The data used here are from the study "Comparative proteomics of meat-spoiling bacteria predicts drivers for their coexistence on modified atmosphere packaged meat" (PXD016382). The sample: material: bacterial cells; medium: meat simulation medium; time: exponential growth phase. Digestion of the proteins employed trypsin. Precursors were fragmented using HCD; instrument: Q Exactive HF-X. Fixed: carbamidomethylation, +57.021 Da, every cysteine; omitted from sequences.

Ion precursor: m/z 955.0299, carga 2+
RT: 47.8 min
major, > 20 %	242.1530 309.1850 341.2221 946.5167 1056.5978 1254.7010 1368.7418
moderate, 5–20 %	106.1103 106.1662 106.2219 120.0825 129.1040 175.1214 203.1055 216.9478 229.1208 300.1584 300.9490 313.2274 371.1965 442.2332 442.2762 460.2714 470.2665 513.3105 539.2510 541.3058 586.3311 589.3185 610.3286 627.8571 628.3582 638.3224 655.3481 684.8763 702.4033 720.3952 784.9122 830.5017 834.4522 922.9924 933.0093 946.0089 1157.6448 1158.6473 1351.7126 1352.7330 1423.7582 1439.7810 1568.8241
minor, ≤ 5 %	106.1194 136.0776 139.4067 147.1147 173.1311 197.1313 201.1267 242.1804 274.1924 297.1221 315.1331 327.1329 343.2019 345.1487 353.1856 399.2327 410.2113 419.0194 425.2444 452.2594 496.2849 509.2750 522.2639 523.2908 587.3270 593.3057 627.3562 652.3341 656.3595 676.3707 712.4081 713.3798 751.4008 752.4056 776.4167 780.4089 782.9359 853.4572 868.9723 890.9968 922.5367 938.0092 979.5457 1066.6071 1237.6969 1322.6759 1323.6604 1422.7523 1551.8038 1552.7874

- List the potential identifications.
  AGLVEANPTPEKIEWVR
Estimated probability: 0.99

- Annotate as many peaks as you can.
  m/z 175.1214: y1
m/z 274.1924: y2
m/z 460.2714: y3
m/z 589.3185: y4
m/z 702.4033: y5
m/z 830.5017: y6
m/z 1056.5978: y8
m/z 1157.6448: y9
m/z 1254.7010: y10
m/z 627.8571: y10^2+
m/z 1368.7418: y11
m/z 684.8763: y11^2+
m/z 1439.7810: y12
m/z 720.3952: y12^2+
m/z 1568.8241: y13
m/z 784.9122: y13^2+
m/z 834.4522: y14^2+
m/z 890.9968: y15^2+
m/z 242.1530: b3
m/z 341.2221: b4
m/z 470.2665: b5
m/z 541.3058: b6
m/z 655.3481: b7
m/z 752.4056: b8
m/z 853.4572: b9
m/z 1351.7126: y11-NH3
m/z 676.3707: y11-NH3^2+
m/z 1422.7523: y12-NH3
m/z 1551.8038: y13-NH3
m/z 452.2594: b5-H2O
m/z 523.2908: b6-H2O
m/z 638.3224: b7-NH3
m/z 313.2274: a4
m/z 513.3105: a6
m/z 627.3562: a7
m/z 946.0089: prec-H2O^2+
m/z 946.5167: prec-NH3^2+
m/z 201.1267: int VE-CO
m/z 229.1208: int VE
m/z 297.1221: int EAN-H2O
m/z 300.1584: int VEA
m/z 315.1331: int EAN
m/z 410.2113: int NPTP
m/z 628.3582: y10^2+ 13C
m/z 1158.6473: y9 13C
m/z 1423.7582: y12-NH3 13C

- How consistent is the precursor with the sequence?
  theoretical_mz=955.0125; error=+18.2 ppm.

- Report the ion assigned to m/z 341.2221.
  The identity of the m/z 341.2221 peak is b4: the first 4 residues (AGLV), charge 1+.